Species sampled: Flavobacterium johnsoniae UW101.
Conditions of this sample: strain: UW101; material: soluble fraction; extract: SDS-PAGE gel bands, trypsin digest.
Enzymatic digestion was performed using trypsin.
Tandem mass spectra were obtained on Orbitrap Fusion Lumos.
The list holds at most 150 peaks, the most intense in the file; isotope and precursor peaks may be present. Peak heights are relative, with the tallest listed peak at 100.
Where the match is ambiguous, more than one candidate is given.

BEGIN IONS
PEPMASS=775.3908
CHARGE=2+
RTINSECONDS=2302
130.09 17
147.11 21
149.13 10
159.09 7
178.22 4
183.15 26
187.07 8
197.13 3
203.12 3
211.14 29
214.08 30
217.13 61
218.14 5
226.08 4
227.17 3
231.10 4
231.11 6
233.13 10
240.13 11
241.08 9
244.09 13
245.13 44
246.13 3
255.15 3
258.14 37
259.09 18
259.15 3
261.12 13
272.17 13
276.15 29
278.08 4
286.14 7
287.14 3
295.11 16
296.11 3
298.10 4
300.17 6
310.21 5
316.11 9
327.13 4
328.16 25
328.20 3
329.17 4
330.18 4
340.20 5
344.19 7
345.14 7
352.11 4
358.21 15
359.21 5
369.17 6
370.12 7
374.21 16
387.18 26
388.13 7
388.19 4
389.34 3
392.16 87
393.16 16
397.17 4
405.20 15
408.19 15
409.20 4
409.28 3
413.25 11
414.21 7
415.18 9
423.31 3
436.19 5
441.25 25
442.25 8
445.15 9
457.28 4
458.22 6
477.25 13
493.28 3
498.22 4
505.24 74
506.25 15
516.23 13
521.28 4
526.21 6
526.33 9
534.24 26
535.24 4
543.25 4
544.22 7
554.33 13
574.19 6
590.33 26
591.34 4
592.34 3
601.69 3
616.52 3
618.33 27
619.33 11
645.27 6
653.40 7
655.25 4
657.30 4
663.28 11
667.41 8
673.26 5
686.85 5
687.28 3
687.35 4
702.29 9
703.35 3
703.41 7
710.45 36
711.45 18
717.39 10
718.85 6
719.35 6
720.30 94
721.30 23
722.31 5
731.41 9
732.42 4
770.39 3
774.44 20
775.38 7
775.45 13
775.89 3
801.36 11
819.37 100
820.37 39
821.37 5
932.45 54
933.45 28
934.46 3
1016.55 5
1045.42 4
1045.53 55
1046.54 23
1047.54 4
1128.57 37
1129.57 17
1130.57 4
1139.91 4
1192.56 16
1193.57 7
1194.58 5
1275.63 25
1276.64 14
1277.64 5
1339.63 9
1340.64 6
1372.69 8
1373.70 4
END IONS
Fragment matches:
  147.11 y1+ +K
  276.15 y2+ +E
  405.20 y3+ +E
  534.24 y4+ +E
  663.28 y5+ +E
  720.30 y6+ +G
  819.37 y7+ +V
  932.45 y8+ +I
  1045.53 y9+ +L
  1192.56 y10+ +M[Oxidation]
  1339.63 y11+ +F
  718.85 y12++ +P
  211.14 b2+ +IP
  358.21 b3+ +F
  505.24 b4+ +M[Oxidation]
  618.33 b5+ +L
  731.41 b6+ +I
  1016.55 b9+ +VGE
  130.09 y1-NH3+
  258.14 y2-H2O+
  387.18 y3-H2O+
  516.23 y4-H2O+
  645.27 y5-H2O+
  702.29 y6-H2O+
  801.36 y7-H2O+
  1128.57 y10-CH4SO+
  1275.63 y11-CH4SO+
  1372.69 y12-CH4SO+
  686.85 y12-CH4SO++
  340.20 b3-H2O+
  441.25 b4-CH4SO+
  554.33 b5-CH4SO+
  667.41 b6-CH4SO+
  183.15 a2+
  477.25 a4+
  590.33 a5+
  703.41 a6+
  187.07 internal GE
  217.13 internal PF-CO
  227.17 internal LI
  231.10 internal EE-CO
  233.13 internal M[Oxidation]L-CO
  241.08 internal EE-H2O
  245.13 internal PF
  259.09 internal EE
  261.12 internal M[Oxidation]L
  286.14 internal VGE
  295.11 internal FM[Oxidation]
  298.10 internal GEE-H2O
  316.11 internal GEE
  370.12 internal EEE-H2O
  374.21 internal M[Oxidation]LI
  388.13 internal EEE
  392.16 internal PFM[Oxidation]
  408.19 internal FM[Oxidation]L
  415.18 internal VGEE
  445.15 internal GEEE
  521.28 internal FM[Oxidation]LI
  717.39 internal PFM[Oxidation]LIV
  218.14 internal PF-CO M+1
  246.13 internal PF M+1
  259.15 y2-H2O+ M+1
  287.14 internal VGE M+1
  296.11 internal FM[Oxidation] M+1
  359.21 b3+ M+1
  388.19 y3-H2O+ M+1
  393.16 internal PFM[Oxidation] M+1
  409.20 internal FM[Oxidation]L M+1
  442.25 b4-CH4SO+ M+1
  506.25 b4+ M+1
  535.24 y4+ M+1
  591.34 a5+ M+1
  592.34 a5+ M+2
  619.33 b5+ M+1
  687.35 y12-CH4SO++ M+1
  719.35 y12++ M+1
  721.30 y6+ M+1
  722.31 y6+ M+2
  732.42 b6+ M+1
  820.37 y7+ M+1
  821.37 y7+ M+2
  933.45 y8+ M+1
  934.46 y8+ M+2
  1046.54 y9+ M+1
  1047.54 y9+ M+2
  1129.57 y10-CH4SO+ M+1
  1130.57 y10-CH4SO+ M+2
  1193.57 y10+ M+1
  1194.58 y10+ M+2
  1276.64 y11-CH4SO+ M+1
  1277.64 y11-CH4SO+ M+2
  1340.64 y11+ M+1
  1373.70 y12-CH4SO+ M+1
Rank 1: IPFM[Oxidation]LIVGEEEEK
Est. probability: 99%
Precursor error: -4.8 ppm | Bonds covered: 12 of 12 | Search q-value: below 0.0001 | Source protein: Threonine--tRNA ligase (thrS, A5FP01) | Position in protein: 595-607 | Protein's organism: Flavobacterium johnsoniae | Observed mass: 1548.767 Da